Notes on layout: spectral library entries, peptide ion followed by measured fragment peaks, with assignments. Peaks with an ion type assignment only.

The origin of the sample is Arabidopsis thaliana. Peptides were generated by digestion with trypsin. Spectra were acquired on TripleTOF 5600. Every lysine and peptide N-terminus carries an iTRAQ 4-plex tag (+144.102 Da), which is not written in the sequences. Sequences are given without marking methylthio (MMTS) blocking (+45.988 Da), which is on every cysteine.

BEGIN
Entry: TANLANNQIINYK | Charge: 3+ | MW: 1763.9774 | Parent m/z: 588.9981
M/Z	Int.	ion
136.077	18.51	imm Y
218.158	18.51	a1
431.244	41.00	b3
454.273	73.54	y2
516.322	34.18	a4
544.313	49.59	b4
568.317	100.00	y3
615.351	82.00	b5
729.401	69.39	b6
794.487	89.09	y5
825.437	18.59	b7-H2O
843.455	13.88	b7
905.539	11.52	y6-NH3
971.508	52.32	b8
1067.575	13.88	b9-NH3
1084.575	50.90	b9
END
Probability correct: 99%

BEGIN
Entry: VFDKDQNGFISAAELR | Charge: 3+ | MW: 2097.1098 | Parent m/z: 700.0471
M/Z	Int.	ion
120.083	34.77	imm F
271.175	20.47	y2-NH3
488.280	30.49	y4
503.258	30.43	int(DKD)
506.267	82.71	b3
568.309	23.70	b7 2+
596.815	40.25	b8 2+
646.355	100.00	y6
650.328	53.24	int(FDKD)
670.352	48.89	b9 2+
694.054	20.71	precursor-H2O 3+
694.373	38.03	precursor-NH3 3+
726.890	25.96	b10 2+
759.424	45.66	y7
796.938	46.81	y13 2+
893.481	50.89	b5
905.972	33.69	b14 2+
927.988	65.20	y15 2+
963.521	46.72	y9
1077.588	36.95	y10
1188.596	22.83	y11-NH3
1205.629	34.77	y11
END
Probability correct: 99%

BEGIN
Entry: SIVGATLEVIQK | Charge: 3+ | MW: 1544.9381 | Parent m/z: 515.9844
M/Z	Int.	ion
232.141	32.40	b1
317.234	28.96	a2
345.228	59.23	b2
402.249	100.00	y2-NH3
416.305	17.53	a3
501.324	38.09	b4
532.366	63.82	y3
572.349	24.39	b5
631.421	36.18	y4
655.397	67.77	b6-H2O
673.402	78.37	b6
768.479	18.51	b7-H2O
786.480	19.70	b7
1127.678	18.51	b10
END
Probability correct: 99%

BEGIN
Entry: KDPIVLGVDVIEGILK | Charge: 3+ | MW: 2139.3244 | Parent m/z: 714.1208
M/Z	Int.	ion
243.134	7.74	int(IE)
291.210	74.92	y1
385.209	12.13	int(LGVD)
404.295	79.51	y2
517.386	17.15	y3
532.332	100.00	b2
574.406	77.62	y4
629.389	6.36	b3
685.448	13.81	y5-H2O
703.442	55.86	y5
742.466	36.88	b4
813.547	17.28	a5
816.524	45.82	y6
841.538	40.80	b5
869.033	6.77	b14 2+
915.598	11.09	y7
954.626	20.92	b6
1011.646	31.01	b7
1030.633	25.10	y8
1110.710	17.79	b8
1186.723	12.76	y10
1225.746	92.66	b9
1324.807	5.65	b10
1398.895	4.60	y12
1437.908	19.15	b11
1566.943	29.13	b12
1623.960	13.60	b13
END
Probability correct: 99%